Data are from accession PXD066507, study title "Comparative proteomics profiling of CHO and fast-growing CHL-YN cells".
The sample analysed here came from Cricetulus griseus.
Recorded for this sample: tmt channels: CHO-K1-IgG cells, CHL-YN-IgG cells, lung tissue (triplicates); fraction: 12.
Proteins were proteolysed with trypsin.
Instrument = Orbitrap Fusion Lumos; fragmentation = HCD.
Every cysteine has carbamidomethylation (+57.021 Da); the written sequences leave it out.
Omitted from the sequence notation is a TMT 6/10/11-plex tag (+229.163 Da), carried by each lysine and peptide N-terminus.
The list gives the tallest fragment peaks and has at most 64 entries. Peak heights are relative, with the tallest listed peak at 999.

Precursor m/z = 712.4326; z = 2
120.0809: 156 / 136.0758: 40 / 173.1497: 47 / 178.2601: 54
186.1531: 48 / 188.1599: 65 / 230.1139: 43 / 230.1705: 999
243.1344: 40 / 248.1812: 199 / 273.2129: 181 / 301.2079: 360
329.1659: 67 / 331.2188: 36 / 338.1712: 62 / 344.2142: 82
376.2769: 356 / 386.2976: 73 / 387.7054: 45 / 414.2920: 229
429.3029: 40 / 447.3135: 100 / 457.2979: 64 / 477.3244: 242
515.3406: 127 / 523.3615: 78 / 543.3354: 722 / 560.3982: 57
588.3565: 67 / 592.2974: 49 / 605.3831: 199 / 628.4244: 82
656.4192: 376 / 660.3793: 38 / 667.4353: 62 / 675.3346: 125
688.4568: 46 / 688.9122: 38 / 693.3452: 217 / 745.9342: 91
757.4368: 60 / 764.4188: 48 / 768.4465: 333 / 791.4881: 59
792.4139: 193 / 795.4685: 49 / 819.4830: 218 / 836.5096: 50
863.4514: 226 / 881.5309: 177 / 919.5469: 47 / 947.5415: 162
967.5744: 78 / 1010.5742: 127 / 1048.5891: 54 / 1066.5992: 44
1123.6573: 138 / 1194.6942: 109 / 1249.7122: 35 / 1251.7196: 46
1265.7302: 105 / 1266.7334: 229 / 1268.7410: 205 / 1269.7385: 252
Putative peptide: ALEIYQTK
Assignment confidence: confident, 99%
Calculated mass: 1422.8488 Da; Bonds covered: 7 of 7; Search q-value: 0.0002; Precursor neutral mass: 1422.851 Da
Marked peaks: Imm-Y = 136.0758 | internal-QT = 230.1139 | cleaved tag = 230.1705 | internal-LE = 243.1344 | a1 = 273.2129 | b1 = 301.2079 | y1 = 376.2769 | a2 = 386.2976 | b2 = 414.2920 | y2 = 477.3244 | a3 = 515.3406 | b3 = 543.3354 | y3-NH3 = 588.3565 | y3 = 605.3831 | a4 = 628.4244 | b4 = 656.4192 | y4 = 768.4465 | a5 = 791.4881 | b5 = 819.4830 | y5 = 881.5309 | a6 = 919.5469 | b6 = 947.5415 | y6 = 1010.5742 | b7 = 1048.5891 | y7 = 1123.6573